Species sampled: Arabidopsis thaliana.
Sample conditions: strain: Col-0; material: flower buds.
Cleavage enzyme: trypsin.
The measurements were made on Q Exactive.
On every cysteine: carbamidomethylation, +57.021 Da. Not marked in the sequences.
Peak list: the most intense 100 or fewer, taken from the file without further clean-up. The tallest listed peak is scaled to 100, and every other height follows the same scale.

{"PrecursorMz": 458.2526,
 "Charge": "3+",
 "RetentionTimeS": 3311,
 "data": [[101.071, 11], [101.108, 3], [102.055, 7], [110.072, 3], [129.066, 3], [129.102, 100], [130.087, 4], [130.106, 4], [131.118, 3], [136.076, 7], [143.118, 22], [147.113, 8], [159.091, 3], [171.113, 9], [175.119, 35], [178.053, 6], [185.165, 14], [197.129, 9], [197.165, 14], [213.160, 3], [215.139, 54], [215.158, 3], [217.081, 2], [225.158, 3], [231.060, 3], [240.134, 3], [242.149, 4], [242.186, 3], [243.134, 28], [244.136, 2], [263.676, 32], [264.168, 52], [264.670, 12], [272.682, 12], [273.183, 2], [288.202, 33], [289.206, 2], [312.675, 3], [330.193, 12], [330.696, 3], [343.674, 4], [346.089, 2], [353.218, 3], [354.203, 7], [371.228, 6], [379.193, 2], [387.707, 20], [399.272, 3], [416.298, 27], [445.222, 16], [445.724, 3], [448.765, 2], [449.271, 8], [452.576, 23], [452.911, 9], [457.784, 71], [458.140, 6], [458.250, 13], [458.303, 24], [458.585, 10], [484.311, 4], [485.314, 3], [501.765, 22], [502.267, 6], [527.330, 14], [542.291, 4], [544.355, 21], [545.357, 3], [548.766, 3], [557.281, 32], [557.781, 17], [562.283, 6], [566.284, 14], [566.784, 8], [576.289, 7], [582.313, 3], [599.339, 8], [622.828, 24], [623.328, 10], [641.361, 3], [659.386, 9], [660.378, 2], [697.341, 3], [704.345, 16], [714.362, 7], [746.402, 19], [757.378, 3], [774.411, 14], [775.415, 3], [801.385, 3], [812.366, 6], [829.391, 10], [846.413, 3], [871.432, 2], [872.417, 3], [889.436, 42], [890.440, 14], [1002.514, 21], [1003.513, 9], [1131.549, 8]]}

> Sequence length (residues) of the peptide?
The peptide has 11 residues.

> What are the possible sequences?
KLEIDDDQKLR (prob. 0.99)

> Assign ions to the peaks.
{"215.139": "LE-CO internal", "264.168": "y4-NH3 2+", "889.436": "y7", "175.119": "y1", "288.202": "y2", "557.281": "y9-H2O 2+", "243.134": "LE internal", "416.298": "y3", "622.828": "y10 2+", "452.576": "precursor-NH3 3+", "501.765": "y8 2+", "544.355": "y4", "1002.514": "y8", "387.707": "y6 2+", "557.781": "y9-H2O 2+ isotope", "445.222": "y7 2+", "566.284": "y9 2+", "774.411": "y6", "890.440": "y7 isotope", "527.330": "y4-NH3", "458.250": "precursor 3+", "272.682": "y4 2+", "264.670": "y4-NH3 2+ isotope", "330.193": "y5 2+", "101.071": "imm Q", "829.391": "b7", "623.328": "y10 2+ isotope", "458.585": "precursor 3+ isotope", "659.386": "y5", "452.911": "precursor-NH3 3+ isotope", "1003.513": "y8 isotope", "599.339": "b5", "566.784": "y9 2+ isotope", "714.362": "b6", "102.055": "imm E", "354.203": "b3-NH3", "812.366": "b7-NH3", "371.228": "b3", "502.267": "y8 2+ isotope", "484.311": "b4", "101.108": "a1", "353.218": "b3-H2O", "231.060": "DD internal", "545.357": "y4 isotope", "872.417": "y7-NH3", "330.696": "y5 2+ isotope", "242.186": "b2", "225.158": "b2-NH3", "445.724": "y7 2+ isotope", "757.378": "y6-NH3", "697.341": "b6-NH3", "399.272": "y3-NH3", "582.313": "b5-NH3", "775.415": "y6 isotope", "244.136": "LE internal isotope", "273.183": "y4 2+ isotope", "289.206": "y2 isotope", "346.089": "DDD internal", "379.193": "y6-NH3 2+", "871.432": "y7-H2O"}

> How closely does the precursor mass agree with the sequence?
Against the calculated m/z of 458.2525, the error is +0.1 ppm.

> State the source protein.
Small ribosomal subunit protein eS6z (RPS6A, O48549), residues 15 to 25 (not unique: other genes encoding it, 4).

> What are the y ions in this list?
y1, y2, y3, y4, y5, y6, y7, y8, y9 and y10.